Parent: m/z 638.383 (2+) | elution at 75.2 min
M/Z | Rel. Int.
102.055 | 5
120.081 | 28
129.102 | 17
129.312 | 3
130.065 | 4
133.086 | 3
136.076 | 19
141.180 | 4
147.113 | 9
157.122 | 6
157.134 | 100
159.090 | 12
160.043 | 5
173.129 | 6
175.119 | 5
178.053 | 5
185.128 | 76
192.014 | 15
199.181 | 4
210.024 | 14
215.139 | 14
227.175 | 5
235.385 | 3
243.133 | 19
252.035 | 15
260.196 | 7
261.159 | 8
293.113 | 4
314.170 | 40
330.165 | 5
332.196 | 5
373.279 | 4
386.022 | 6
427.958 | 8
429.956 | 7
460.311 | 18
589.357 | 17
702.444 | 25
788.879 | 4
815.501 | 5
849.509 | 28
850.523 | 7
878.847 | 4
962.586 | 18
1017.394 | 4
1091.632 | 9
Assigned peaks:
147.113  y1
260.196  y2
373.279  y3
460.311  y4
589.357  y5
702.444  y6
849.509  y7
962.586  y8
1091.632  y9
185.128  b2
314.170  b3
129.102  y1-H2O
157.134  a2
199.181  int LL-CO
215.139  int LE-CO
227.175  int LL
243.133  int LE
261.159  int LF
330.165  int LES
102.055  Imm-E
120.081  Imm-F
Proposed peptide: ALELFLESLLK [0.99]
Modified residues: none; Elemental formula: C61H102N12O17; Share of listed intensity explained: 72%; Protein match: Transcription factor CBF/NF-Y/archaeal histone domain-containing protein (DRAP1, A0ABI7ZSZ1); Protein positions: 41-51; Organism: Felis catus; Stretches of unproven order: A1-L2

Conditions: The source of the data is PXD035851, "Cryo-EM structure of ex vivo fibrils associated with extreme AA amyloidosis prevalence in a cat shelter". Species sampled: Felis catus. Recorded for this sample: strain: domestic short hair; material: kidney; health: AA amyloidosis with renal failure; setting: animal shelter. Proteins were proteolysed with trypsin. Note that the data were acquired on Q Exactive with HCD fragmentation.